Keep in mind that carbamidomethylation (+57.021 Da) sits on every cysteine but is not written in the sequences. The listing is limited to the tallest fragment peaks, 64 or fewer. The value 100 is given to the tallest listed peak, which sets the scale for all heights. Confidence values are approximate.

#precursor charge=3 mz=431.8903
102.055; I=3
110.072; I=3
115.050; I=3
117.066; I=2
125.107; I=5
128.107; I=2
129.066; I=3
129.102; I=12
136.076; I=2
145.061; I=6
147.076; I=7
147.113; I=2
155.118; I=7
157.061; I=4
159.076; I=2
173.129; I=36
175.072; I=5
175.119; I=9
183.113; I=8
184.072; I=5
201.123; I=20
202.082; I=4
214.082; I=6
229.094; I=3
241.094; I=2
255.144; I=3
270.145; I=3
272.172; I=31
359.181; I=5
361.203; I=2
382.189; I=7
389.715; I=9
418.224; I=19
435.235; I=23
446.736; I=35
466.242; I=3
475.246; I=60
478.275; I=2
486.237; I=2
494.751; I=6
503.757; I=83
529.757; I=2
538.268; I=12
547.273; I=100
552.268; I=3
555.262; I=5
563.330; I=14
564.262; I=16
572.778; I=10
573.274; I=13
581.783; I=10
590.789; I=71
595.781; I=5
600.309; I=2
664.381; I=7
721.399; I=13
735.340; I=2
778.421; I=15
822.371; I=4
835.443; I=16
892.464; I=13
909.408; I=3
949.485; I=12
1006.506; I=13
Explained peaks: 115.050 [int GG], 117.066 [int SG-CO], 136.076 [immonium Y], 145.061 [int SG], 147.076 [int SS-CO], 157.061 [int SS-H2O], 159.076 [int GT], 173.129 [a2], 175.072 [int SS], 175.119 [y1], 183.113 [b2-H2O], 184.072 [int SGG-H2O], 201.123 [b2], 202.082 [int SGG], 229.094 [int GGGG], 255.144 [y2-NH3], 270.145 [b3-H2O], 272.172 [y2], 361.203 [y6++], 389.715 [y7++], 418.224 [y8++], 435.235 [y3], 446.736 [y9++], 466.242 [y10-H2O++], 475.246 [y10++], 494.751 [y11-H2O++], 503.757 [y11++], 538.268 [y12-H2O++], 547.273 [y12++], 563.330 [y4], 581.783 [y13-H2O++], 590.789 [y13++], 664.381 [y5], 721.399 [y6], 778.421 [y7], 835.443 [y8], 892.464 [y9], 949.485 [y10], 1006.506 [y11]
Leading candidate: LSSGGGGGGTKYPR
Match probability: 0.99
Chemical formula: C54H88N18O19 | Theoretical neutral mass: 1292.6473 Da | Explained intensity: 84% | Cleavages seen: 13 of 13 | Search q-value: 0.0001 | Neutral mass: 1292.649 Da

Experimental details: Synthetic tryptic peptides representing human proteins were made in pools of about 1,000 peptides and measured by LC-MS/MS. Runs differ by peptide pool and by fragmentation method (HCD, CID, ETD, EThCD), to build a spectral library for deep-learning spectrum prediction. Data were collected with HCD fragmentation on Orbitrap Fusion ETD. Origin: chemical peptide synthesis.